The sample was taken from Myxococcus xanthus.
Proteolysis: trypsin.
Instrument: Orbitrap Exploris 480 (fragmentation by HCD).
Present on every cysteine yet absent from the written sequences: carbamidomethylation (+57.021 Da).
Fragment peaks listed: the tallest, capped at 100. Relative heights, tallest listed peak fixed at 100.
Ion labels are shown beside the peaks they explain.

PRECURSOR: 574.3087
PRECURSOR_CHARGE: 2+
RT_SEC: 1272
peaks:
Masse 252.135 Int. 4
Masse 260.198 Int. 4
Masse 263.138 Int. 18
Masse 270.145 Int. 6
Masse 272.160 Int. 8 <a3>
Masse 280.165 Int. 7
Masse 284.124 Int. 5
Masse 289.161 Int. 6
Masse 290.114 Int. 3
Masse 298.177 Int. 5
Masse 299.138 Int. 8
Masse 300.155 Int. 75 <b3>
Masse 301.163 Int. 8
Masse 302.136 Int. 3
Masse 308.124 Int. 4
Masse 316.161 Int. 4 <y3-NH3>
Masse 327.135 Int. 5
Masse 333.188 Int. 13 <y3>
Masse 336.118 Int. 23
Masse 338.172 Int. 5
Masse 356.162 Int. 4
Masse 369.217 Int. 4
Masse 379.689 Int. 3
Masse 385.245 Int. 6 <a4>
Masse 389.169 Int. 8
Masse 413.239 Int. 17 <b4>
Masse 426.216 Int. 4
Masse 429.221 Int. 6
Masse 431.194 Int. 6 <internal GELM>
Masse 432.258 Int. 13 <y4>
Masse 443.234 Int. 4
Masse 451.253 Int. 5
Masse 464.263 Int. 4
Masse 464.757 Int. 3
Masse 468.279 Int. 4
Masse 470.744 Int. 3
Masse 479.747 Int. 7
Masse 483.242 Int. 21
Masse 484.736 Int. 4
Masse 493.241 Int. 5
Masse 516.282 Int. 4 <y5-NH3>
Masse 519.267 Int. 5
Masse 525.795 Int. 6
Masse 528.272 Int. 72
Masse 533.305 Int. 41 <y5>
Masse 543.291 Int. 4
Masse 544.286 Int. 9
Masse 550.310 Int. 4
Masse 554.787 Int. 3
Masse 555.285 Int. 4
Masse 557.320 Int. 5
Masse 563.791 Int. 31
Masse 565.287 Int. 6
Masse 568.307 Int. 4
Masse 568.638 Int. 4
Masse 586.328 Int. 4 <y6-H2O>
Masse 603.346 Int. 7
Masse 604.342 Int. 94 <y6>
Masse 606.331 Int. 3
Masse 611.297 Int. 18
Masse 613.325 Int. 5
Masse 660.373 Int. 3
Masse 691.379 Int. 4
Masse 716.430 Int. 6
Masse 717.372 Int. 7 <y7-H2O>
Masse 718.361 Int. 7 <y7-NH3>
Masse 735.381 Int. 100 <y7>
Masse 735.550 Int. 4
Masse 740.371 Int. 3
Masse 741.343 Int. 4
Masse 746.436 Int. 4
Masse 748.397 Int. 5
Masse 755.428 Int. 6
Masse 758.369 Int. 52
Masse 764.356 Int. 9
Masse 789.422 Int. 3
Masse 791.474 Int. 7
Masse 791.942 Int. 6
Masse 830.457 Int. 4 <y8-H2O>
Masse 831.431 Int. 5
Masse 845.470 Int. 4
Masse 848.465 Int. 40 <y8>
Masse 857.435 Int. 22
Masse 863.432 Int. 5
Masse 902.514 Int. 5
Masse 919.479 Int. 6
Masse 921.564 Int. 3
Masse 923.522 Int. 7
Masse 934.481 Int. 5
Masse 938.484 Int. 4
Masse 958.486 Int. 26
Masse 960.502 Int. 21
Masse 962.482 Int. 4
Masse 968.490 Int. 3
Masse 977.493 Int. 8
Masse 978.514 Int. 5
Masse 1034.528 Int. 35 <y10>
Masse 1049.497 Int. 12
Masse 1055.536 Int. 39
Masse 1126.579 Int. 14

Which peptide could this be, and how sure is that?
LGELMATVSAR
Confidence: 99%
Lower-ranked matches: none
Likely also present: DGYYVAPTVFQGHNR, 3+, precursor 575.28. Ions: y2 289.161, b3 336.118, y4 483.242, y5 611.297, y6 758.369, y7 857.435, y8 958.486, y9 1055.536, y10 1126.579